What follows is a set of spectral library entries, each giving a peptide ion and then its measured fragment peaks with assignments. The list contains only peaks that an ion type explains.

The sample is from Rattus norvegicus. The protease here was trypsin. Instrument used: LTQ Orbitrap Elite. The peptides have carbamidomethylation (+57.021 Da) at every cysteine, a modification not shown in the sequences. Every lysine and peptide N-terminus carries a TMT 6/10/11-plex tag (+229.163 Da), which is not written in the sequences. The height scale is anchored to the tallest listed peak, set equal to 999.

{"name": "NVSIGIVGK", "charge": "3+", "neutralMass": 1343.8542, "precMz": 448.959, "data": [[230.170, 277, "cleaved tag"], [344.213, 194, "b1"], [376.276, 249, "y1"], [415.288, 81, "a2"], [433.297, 999, "y2"], [443.282, 191, "b2"], [512.303, 160, "b3-H2O"], [530.313, 410, "b3"], [532.365, 348, "y3"], [643.397, 110, "b4"], [672.427, 33, "a5"], [700.419, 776, "b5"], [813.505, 128, "b6"]]}
Probability correct: 99%

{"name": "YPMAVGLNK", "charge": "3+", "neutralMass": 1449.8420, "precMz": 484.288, "data": [[136.076, 64, "imm. Y"], [143.118, 310, "internal-AV-CO"], [171.113, 78, "internal-AV"], [230.170, 671, "cleaved tag"], [300.138, 48, "internal-PMA"], [365.238, 130, "a1"], [376.276, 524, "y1"], [393.234, 775, "b1"], [473.291, 149, "y2-NH3"], [490.288, 95, "b2"], [490.318, 999, "y2"], [593.338, 101, "a3"], [603.402, 109, "y3"], [621.327, 708, "b3"], [660.424, 434, "y4"], [664.370, 217, "a4"], [692.364, 847, "b4"], [791.434, 127, "b5"], [848.455, 262, "b6"]]}
Probability correct: 99%

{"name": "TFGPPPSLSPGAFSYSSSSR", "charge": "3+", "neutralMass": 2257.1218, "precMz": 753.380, "data": [[120.081, 338, "imm. F"], [136.075, 137, "imm. Y"], [175.119, 288, "y1"], [226.119, 215, "internal-PGA"], [230.170, 999, "cleaved tag"], [242.114, 111, "internal-SPG"], [331.217, 129, "b1"], [535.307, 951, "b3"], [632.361, 114, "b4"], [773.345, 277, "y7"], [895.502, 126, "b7-H2O"], [913.514, 284, "b7"], [920.425, 221, "y8"], [1026.600, 129, "b8"], [1048.489, 168, "y10"], [1145.524, 373, "y11"]]}
Probability correct: 99%

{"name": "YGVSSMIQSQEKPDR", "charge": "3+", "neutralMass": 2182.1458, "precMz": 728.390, "data": [[101.071, 98, "imm. Q"], [104.053, 99, "imm. M"], [175.119, 457, "y1"], [230.170, 999, "cleaved tag"], [365.239, 188, "a1"], [370.172, 85, "y3-NH3"], [372.732, 108, "y4(2+)"], [387.198, 171, "y3"], [393.233, 449, "b1"], [450.257, 98, "b2"], [544.803, 61, "y7(2+)"], [549.323, 115, "b3"], [636.363, 67, "b4"], [705.373, 75, "b5-H2O"], [722.385, 98, "p-H2O(3+)"], [723.386, 279, "b5"], [817.934, 80, "y12(2+)"], [854.440, 224, "b6"], [895.968, 130, "y14(2+)"], [967.509, 133, "b7"], [1005.019, 195, "b14(2+)"], [1088.589, 139, "y7"], [1216.651, 108, "y8"]]}
Probability correct: 99%

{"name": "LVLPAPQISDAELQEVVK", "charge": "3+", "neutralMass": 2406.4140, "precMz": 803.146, "data": [[198.124, 78, "internal-PQ-CO"], [226.118, 392, "internal-PQ"], [230.170, 222, "cleaved tag"], [242.149, 71, "internal-QI"], [258.108, 105, "internal-QE"], [339.204, 68, "internal-PQI"], [343.255, 100, "b1"], [376.276, 592, "y1"], [442.321, 167, "b2"], [475.344, 519, "y2"], [541.264, 96, "internal-PQISD"], [555.407, 434, "b3"], [574.411, 289, "y3"], [703.453, 275, "y4"], [723.497, 999, "b5"], [831.514, 215, "y5"], [948.606, 248, "b7"]]}
Probability correct: 99%